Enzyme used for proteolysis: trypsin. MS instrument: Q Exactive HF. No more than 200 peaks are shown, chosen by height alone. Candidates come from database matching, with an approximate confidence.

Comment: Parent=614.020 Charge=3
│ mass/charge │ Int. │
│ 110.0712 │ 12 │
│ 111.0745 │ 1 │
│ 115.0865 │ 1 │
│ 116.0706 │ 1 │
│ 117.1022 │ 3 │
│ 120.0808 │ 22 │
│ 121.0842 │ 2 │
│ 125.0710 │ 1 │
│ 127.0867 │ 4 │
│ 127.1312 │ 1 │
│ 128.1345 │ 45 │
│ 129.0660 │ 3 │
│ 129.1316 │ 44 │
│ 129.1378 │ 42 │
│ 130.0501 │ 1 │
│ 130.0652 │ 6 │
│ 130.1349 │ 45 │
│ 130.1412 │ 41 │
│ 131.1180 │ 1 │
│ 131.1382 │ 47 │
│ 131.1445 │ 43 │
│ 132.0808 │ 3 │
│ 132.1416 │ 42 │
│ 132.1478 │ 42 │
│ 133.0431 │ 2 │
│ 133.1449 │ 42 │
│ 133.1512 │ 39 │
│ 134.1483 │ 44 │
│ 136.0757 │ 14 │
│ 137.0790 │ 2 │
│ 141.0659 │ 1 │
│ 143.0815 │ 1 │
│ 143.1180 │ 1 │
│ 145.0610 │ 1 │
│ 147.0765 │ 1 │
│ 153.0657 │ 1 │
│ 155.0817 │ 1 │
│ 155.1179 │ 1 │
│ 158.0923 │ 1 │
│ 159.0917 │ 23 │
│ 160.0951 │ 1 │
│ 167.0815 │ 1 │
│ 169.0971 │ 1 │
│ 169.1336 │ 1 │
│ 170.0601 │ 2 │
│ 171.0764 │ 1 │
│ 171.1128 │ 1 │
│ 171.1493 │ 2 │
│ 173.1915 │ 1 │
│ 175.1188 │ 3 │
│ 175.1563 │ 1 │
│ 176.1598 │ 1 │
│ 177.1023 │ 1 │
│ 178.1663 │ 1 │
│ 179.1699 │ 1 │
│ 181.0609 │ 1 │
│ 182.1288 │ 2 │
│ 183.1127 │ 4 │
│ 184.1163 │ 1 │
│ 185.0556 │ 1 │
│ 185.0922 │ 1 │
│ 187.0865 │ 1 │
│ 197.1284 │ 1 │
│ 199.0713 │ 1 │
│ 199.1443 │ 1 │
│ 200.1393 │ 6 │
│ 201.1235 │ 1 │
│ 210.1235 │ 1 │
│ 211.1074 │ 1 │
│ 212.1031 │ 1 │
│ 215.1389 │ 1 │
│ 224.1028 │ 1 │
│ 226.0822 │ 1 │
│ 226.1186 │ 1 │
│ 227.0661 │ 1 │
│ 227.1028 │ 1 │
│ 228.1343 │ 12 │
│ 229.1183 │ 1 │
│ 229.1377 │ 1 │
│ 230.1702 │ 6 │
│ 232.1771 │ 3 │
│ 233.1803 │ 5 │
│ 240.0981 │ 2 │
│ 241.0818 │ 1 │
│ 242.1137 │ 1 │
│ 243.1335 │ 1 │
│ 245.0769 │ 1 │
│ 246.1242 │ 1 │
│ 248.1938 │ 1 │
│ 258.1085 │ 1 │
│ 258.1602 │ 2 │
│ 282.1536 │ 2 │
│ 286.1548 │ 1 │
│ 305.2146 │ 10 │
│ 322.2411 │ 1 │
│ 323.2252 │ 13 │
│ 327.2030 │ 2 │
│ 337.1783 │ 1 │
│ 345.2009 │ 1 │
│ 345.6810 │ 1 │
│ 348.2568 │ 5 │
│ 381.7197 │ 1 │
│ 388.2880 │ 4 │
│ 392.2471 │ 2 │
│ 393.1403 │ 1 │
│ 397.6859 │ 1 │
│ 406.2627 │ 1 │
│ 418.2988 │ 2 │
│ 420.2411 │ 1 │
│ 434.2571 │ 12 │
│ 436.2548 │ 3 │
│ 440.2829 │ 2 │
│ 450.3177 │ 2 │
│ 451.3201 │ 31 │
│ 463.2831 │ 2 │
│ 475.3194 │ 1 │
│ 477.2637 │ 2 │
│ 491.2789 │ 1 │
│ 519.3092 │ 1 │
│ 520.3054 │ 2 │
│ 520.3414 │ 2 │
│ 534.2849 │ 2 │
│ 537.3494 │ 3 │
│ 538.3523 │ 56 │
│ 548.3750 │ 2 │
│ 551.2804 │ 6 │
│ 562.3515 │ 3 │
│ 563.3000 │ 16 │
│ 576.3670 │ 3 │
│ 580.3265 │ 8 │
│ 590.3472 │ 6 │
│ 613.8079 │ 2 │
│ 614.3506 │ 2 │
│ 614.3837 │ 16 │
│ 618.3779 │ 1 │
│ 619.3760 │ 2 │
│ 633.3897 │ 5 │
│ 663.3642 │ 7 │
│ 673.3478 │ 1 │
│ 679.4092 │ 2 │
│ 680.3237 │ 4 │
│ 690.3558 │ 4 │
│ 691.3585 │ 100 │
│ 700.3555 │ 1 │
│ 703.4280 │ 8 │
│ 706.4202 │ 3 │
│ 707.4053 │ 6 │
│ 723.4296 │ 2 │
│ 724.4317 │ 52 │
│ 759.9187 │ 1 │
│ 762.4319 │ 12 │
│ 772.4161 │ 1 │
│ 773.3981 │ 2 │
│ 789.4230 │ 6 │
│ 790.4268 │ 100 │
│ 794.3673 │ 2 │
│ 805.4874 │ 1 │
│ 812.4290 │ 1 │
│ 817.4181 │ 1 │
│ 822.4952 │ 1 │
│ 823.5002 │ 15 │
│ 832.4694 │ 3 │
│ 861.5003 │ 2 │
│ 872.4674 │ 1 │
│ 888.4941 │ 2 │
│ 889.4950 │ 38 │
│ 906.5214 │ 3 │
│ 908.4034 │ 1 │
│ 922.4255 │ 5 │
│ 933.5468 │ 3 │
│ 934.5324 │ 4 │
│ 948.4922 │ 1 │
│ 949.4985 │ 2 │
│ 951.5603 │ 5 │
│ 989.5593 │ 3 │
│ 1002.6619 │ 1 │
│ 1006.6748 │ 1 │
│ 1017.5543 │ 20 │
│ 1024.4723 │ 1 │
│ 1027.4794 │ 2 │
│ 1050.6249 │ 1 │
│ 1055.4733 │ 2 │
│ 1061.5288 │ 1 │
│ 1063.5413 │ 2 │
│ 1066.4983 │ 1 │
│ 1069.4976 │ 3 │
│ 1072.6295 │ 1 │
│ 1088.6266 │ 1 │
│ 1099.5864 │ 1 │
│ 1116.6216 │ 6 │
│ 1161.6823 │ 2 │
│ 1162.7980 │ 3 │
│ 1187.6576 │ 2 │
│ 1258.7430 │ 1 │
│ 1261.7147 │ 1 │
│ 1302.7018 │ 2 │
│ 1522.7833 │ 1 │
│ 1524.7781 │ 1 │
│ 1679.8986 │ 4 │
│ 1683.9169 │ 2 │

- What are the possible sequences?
  [TMTpro]-EEQVVQVWSK[TMTpro] - 99%

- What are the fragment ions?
  127.1312 reporter | 128.1345 reporter | 129.1316 reporter | 129.1378 reporter | 130.1349 reporter | 130.1412 reporter | 131.1382 reporter | 131.1445 reporter | 132.1416 reporter | 132.1478 reporter | 133.1449 reporter | 133.1512 reporter | 134.1483 reporter | 159.0917 W immonium | 160.0951 W immonium isotope | 171.1493 int(VV-CO) | 199.1443 int(VV) | 200.1393 int(QV-CO) | 228.1343 int(QV) | 229.1377 int(QV) isotope | 240.0981 int(EQ-H2O) | 258.1085 int(EQ) | 258.1602 int(VW-CO) | 286.1548 int(VW) | 305.2146 tag ion | 327.2030 int(QVV) | 406.2627 a1 | 434.2571 b1 | 451.3201 y1 | 520.3414 y2-H2O | 538.3523 y2 | 563.3000 b2 | 663.3642 a3 | 673.3478 b3-H2O | 691.3585 b3 | 706.4202 y3-H2O | 707.4053 y3-NH3 | 724.4317 y3 | 762.4319 a4 | 772.4161 b4-H2O | 773.3981 b4-NH3 | 790.4268 b4 | 805.4874 y4-H2O | 823.5002 y4 | 861.5003 a5 | 872.4674 b5-NH3 | 889.4950 b5 | 933.5468 y5-H2O | 934.5324 y5-NH3 | 951.5603 y5 | 989.5593 a6 | 1017.5543 b6 | 1050.6249 y6 | 1088.6266 a7 | 1099.5864 b7-NH3 | 1116.6216 b7 | 1302.7018 b8

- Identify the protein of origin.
  Proline-rich coiled-coil 2C (Prrc2c, A0ABK0LXS5), residues 1689 to 1698.

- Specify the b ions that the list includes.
  b1, b2, b3, b4, b5, b6, b7 and b8.

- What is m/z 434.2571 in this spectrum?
  The identity of the m/z 434.2571 peak is b1: the first residue (E), charge 1+.